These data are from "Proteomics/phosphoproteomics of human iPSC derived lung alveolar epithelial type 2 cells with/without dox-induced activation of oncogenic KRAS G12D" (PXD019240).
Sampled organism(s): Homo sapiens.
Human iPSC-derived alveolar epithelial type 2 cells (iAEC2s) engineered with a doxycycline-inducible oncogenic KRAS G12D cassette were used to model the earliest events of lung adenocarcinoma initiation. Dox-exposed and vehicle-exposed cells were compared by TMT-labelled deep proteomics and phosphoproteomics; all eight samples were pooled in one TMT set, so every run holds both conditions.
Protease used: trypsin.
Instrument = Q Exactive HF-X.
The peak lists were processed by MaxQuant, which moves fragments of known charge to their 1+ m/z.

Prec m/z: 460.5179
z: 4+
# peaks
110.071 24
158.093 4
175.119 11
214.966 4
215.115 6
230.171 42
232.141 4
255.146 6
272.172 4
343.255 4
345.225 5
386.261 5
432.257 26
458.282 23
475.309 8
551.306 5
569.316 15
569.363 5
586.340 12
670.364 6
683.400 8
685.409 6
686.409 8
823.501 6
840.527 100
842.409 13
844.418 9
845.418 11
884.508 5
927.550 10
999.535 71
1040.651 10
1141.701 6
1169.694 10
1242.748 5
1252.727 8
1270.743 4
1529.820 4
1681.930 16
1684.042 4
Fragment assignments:
y1 +R: 175.119
y2 +G: 232.141
y3 +I: 345.225
y4 +S: 432.257
y5 +H: 569.316
y6 +T: 670.364
b1 +[+229.1629]-I: 343.255
b2 +D: 458.282
b3 +Q: 586.340
b4 +P: 683.400
b5 +K[+229.1629]: 1040.651
b6 +E: 1169.694
b7 +T: 1270.743
y1-NH3: 158.093
y2-NH3: 215.115
y5-H2O: 551.306
b7-H2O: 1252.727
a6: 1141.701
a7: 1242.748
int(PK[+229.1629]ET): 685.409
immonium H: 110.071
intact tag: 230.171
Hits:
  [+229.1629]-IDQPK[+229.1629]ETHSIGR | 0.99
Mods: a TMT 6/10/11-plex tag on the N-terminus and a TMT 6/10/11-plex tag on K5
Precursor error: +0.5 ppm
Share of listed intensity explained: 46%
Cleavages seen: 11 of 11
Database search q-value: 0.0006
Residues whose order the peaks leave open: none